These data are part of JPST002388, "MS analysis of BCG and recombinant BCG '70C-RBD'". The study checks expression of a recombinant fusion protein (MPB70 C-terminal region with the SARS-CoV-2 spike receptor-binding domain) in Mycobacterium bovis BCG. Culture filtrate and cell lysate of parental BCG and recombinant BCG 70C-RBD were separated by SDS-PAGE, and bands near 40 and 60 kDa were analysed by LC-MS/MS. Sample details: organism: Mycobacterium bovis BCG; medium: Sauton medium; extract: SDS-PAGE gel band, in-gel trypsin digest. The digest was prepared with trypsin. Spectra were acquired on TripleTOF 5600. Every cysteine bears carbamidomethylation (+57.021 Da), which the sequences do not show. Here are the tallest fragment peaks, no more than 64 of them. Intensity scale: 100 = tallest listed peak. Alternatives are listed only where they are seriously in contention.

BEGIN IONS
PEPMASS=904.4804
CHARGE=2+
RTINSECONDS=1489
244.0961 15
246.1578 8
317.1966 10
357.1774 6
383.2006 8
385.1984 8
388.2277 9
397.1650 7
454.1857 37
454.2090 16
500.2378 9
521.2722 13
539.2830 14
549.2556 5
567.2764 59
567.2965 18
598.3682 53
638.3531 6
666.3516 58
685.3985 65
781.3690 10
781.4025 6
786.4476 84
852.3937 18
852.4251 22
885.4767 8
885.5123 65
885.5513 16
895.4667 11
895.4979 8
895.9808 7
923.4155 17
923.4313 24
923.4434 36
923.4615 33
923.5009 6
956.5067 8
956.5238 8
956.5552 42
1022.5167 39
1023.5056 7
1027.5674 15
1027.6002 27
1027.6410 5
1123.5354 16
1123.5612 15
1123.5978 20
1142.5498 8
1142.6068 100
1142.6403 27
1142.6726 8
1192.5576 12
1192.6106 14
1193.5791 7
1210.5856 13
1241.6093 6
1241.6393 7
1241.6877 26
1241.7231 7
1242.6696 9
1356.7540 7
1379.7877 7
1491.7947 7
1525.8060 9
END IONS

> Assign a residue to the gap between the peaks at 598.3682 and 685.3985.
Measured gap 87.0303 versus residue mass 87.0320: a match to serine (S).

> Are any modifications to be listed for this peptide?
Yes, cyclisation to pyroglutamate on the N-terminus.

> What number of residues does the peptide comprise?
Residues: 19.

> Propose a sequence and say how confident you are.
(pyro)-QVADGLVDAAVTSPLAAAR (prob. 99%)

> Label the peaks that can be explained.
y12 1142.6068 | y8 786.4476 | y7 685.3985 | y9 885.5123 | b6 567.2764 | b7 666.3516 | y6 598.3682 | y10 956.5552 | b11 1022.5167 | b5 454.1857 | b10 923.4434 | y11 1027.6002 | y13 1241.6877 | b9 852.4251 | b12 1123.5612 | int. ADG 244.0961 | a6 539.2830 | b13-H2O 1192.6106 | b13 1210.5856 | parent-H2O++ 895.4667 | y3 317.1966 | b8 781.3690 | y4 388.2277 | y2 246.1578 | b16 1491.7947 | b4 397.1650 | b11 isotope 1023.5056 | b13-NH3 1193.5791 | parent-NH3++ 895.9808 | a7 638.3531 | int. ADGL 357.1774 | b6-H2O 549.2556

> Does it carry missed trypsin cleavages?
Missed cleavages: none.

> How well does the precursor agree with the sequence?
Calculation gives m/z 904.4811, hence an error of -0.7 ppm.